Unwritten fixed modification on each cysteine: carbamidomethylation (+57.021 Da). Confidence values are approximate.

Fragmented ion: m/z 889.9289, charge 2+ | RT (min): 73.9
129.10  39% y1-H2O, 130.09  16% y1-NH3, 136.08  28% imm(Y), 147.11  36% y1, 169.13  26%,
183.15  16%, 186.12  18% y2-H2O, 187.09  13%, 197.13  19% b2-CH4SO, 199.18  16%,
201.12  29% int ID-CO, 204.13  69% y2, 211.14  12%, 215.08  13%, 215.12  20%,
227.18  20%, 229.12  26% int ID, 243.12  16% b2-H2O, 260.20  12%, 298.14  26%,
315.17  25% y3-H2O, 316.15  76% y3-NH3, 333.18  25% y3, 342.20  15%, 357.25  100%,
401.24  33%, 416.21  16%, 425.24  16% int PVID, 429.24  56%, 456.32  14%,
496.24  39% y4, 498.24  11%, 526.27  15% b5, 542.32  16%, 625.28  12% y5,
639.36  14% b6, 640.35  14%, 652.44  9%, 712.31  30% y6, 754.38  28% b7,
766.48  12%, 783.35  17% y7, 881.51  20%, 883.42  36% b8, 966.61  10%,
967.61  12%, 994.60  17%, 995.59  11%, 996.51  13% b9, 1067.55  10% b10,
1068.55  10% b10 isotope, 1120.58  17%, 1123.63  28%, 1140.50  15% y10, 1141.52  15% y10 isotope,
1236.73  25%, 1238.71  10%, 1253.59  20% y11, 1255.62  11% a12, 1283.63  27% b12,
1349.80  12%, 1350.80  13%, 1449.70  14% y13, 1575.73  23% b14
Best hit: M[Oxidation]LS[Dehydrated]PVIDELASEYEGK
Confidence: 60%
Neutral mass: 1777.843 Da

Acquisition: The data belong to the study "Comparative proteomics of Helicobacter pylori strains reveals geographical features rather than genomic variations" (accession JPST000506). Digestion of the proteins employed trypsin.